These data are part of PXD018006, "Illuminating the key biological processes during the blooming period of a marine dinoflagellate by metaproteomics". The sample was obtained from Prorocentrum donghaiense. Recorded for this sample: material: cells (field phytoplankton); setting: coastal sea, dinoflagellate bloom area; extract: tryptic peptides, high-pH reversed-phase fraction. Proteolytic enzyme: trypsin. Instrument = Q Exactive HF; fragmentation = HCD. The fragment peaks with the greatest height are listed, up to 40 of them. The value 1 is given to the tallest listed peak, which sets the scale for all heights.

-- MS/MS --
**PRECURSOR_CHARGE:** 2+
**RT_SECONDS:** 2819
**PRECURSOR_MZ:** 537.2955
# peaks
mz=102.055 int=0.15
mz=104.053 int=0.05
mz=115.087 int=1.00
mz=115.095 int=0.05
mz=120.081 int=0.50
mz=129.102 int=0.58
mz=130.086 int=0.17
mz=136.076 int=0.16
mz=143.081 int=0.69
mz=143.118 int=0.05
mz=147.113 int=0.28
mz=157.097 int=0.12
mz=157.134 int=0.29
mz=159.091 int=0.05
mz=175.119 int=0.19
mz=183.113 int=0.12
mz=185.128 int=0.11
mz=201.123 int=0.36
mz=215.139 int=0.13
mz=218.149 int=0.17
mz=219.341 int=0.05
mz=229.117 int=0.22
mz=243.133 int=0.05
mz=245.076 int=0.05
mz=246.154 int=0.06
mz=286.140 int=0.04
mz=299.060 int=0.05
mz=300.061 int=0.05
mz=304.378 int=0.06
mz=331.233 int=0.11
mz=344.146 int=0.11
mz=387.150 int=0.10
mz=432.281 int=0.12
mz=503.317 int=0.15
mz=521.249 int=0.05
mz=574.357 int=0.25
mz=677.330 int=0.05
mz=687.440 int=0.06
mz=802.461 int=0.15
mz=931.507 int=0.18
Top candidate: (+43.01)-VEDLAATIAK [90%]
PTMs: carbamylation on the N-terminus | Elemental formula: C46H80N12O17 | Calculated mass: 1072.5764 Da | Intensity explained: 74% | Cleavages seen: 9 of 9 | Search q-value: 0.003 | Measured neutral mass: 1072.576 Da
Fragment assignments: a1 = 115.09, b1 = 143.08, y1-18 = 129.10, y2-17 = 201.12, int(LA-28) = 157.13, y1 = 147.11, y6 = 574.36, int(DL) = 229.12, y9 = 931.51, y2 = 218.15, y1-17 = 130.09, y8 = 802.46, imm E = 102.06, y5 = 503.32, int(TI) = 215.14, y4 = 432.28, y3 = 331.23, int(LA) = 185.13, b3 = 387.15, y7 = 687.44, int(ED) = 245.08